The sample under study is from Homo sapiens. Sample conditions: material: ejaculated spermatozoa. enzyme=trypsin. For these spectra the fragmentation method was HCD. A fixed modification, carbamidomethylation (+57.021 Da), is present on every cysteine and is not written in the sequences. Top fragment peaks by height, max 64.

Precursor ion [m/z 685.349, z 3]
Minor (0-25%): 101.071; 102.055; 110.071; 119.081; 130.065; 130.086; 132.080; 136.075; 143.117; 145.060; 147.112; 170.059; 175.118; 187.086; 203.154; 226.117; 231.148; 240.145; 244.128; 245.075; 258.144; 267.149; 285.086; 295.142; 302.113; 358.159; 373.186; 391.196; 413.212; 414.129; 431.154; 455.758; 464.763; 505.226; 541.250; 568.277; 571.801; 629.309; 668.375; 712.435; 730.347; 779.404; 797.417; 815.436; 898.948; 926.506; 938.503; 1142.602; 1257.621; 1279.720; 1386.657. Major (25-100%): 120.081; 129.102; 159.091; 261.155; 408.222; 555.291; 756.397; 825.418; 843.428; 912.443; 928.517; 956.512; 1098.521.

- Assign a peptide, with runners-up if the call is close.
  SGIIRNDSIWDELFFNK [99%]

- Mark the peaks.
  147.112  y1
261.155  y2
408.222  y3
555.291  y4
668.375  y5
797.417  y6
912.443  y7
1098.521  y8
898.948  y14++
145.060  b2
258.144  b3
756.397  b7
843.428  b8
956.512  b9
571.801  b10++
1257.621  b11
629.309  b11++
1386.657  b12
129.102  y1-H2O
130.086  y1-NH3
244.128  y2-NH3
391.196  y3-NH3
779.404  y6-H2O
541.250  y8-NH3++
825.418  b8-H2O
413.212  b8-H2O++
938.503  b9-H2O
815.436  a8
928.517  a9
245.075  internal DE
267.149  internal FF-CO
295.142  internal FF
302.113  internal WD
358.159  internal DEL
431.154  internal WDE
505.226  internal DELF
102.055  immonium E
120.081  immonium F
159.091  immonium W

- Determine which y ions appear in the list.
  y1, y2, y3, y4, y5, y6, y7, y8 and y14.

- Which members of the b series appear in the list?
  b2, b3, b7, b8, b9, b10, b11 and b12.

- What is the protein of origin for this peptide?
  Long-chain-fatty-acid--CoA ligase 6 (ACSL6, Q9UKU0), residues 403 to 419.

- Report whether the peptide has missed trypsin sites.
  Cleavage did not occur after R5; the total is 1.